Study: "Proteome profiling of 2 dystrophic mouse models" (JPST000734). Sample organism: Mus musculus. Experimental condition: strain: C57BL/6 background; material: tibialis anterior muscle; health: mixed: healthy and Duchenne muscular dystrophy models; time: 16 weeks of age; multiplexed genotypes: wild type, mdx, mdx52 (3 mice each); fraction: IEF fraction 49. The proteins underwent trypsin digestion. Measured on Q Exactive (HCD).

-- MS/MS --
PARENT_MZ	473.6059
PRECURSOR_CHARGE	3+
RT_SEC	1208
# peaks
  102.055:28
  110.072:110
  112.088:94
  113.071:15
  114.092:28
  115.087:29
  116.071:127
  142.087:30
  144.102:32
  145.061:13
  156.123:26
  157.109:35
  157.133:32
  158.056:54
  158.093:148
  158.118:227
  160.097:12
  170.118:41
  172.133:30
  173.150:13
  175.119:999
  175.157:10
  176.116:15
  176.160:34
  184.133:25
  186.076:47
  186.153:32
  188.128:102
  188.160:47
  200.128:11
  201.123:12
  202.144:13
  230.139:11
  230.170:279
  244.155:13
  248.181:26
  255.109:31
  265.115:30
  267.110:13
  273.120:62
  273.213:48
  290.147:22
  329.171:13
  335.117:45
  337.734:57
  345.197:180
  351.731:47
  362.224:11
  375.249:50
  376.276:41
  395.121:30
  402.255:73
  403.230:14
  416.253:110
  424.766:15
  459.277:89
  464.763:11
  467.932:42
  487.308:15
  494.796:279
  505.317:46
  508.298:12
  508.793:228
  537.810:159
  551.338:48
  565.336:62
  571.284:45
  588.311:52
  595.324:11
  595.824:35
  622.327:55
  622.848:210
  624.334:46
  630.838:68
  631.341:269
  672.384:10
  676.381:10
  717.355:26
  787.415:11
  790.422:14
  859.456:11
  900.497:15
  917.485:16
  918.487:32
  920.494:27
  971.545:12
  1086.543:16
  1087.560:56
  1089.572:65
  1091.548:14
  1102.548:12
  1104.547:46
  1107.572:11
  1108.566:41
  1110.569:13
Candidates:
* [TMT6plex]-DK[TMT6plex]ENAIDR | 50%
* [TMT6plex]-DK[TMT6plex]ENALDR | 50%
Neutral mass: 1417.796 Da
Peak labels (top candidate): E immonium = 102.055; R-NH3 immonium = 112.088; y1-H2O+ = 157.109; y1-NH3+ = 158.093; y1+ = 175.119; intact tag = 230.170; y2-NH3+ = 273.120; y2+ = 290.147; b1+ = 345.197; b2++ = 351.731; y3+ = 403.230; b3++ = 416.253; b4-NH3++ = 464.763; parent-NH3+++ = 467.932; int. K[TMT6plex]E = 487.308; b5++ = 508.793; y7++ = 537.810; b6++ = 565.336; y5-NH3+ = 571.284; y5+ = 588.311; b7++ = 622.848; int. K[TMT6plex]ENA = 672.384; y6+ = 717.355